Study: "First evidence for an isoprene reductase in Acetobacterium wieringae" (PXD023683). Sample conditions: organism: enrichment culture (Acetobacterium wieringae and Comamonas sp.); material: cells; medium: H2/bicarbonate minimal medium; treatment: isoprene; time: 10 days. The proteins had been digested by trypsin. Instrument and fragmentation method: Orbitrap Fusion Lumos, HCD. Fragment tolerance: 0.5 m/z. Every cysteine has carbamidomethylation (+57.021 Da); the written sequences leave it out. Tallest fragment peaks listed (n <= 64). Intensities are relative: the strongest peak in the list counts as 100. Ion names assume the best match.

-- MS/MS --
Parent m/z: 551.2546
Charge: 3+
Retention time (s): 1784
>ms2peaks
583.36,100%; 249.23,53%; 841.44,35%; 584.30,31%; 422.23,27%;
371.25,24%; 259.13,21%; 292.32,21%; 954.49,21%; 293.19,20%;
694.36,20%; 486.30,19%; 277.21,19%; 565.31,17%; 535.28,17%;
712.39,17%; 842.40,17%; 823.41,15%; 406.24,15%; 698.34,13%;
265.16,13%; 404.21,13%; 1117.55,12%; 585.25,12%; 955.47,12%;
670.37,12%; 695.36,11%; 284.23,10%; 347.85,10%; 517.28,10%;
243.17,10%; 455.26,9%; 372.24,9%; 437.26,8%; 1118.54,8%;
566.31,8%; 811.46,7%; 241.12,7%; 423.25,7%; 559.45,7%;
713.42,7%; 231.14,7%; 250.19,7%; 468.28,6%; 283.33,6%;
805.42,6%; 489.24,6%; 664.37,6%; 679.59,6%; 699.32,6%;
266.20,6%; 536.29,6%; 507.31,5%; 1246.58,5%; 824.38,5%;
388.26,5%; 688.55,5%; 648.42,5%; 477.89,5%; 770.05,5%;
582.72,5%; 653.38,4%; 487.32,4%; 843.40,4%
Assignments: y(2) +HK = 284.23 | y(3) +S = 371.25 | y(4) +N[Deamidated] = 486.30 | y(5) +P = 583.36 | y(5)++ = 292.32 | y(6) +E = 712.39 | y(7) +E = 841.44 | y(8) +L = 954.49 | y(8)++ = 477.89 | y(9) +Y = 1117.55 | y(9)++ = 559.45 | y(10) +E = 1246.58 | y(11)++ +E = 688.55 | y(12)++ +Y = 770.05 | b(2) +LY = 277.21 | b(3) +E = 406.24 | b(4) +E = 535.28 | b(5) +Y = 698.34 | b(6) +L = 811.46 | y(4)-H2O = 468.28 | y(5)-H2O = 565.31 | y(6)-H2O = 694.36 | y(6)-H2O++ = 347.85 | y(7)-H2O = 823.41 | b(3)-H2O = 388.26 | b(4)-H2O = 517.28 | a(2) = 249.23 | a(4) = 507.31 | a(5) = 670.37 | y(3) isotope = 372.24 | y(4) isotope = 487.32 | b(4) isotope = 536.29 | y(5) isotope = 584.30 | y(6)-H2O isotope = 695.36 | b(5) isotope = 699.32 | y(6) isotope = 713.42 | y(7) isotope = 842.40 | y(8) isotope = 955.47 | y(9) isotope = 1118.54
Sequence: LYEEYLEEPN[Deamidated]SHK (good, 95%)
Modifications: deamidation on N10
Formula: C74H106N16O27
Calculated mass: 1650.7413 Da
Mass error: +0.4 ppm
Intensity explained: 73%
Cleavages seen: 11 of 12
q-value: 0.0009
Measured neutral mass: 1650.742 Da
Order not fixed by the main ion series: H12-K13